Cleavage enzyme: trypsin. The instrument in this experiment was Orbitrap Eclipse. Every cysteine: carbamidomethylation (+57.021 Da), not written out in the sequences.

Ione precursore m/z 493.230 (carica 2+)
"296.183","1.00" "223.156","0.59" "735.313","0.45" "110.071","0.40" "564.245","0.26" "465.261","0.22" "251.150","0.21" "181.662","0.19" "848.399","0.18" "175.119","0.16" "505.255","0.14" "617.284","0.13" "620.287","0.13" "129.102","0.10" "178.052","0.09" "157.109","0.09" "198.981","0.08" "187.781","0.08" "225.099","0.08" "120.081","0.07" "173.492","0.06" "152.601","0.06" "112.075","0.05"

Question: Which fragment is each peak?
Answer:
- 110.071: H immonium
- 157.109: y(1)-H2O
- 175.119: y(1)
- 223.156: a(2)
- 251.150: b(2)
- 505.255: y(4)
- 620.287: y(5)
- 735.313: y(6)
- 848.399: y(7)

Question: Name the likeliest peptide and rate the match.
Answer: HIDDVACR
Match confidence: 0.99

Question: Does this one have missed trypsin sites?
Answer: Missed sites: 0.

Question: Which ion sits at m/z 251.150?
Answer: m/z 251.150, ion b(2), the first 2 residues (HI), charge 1+.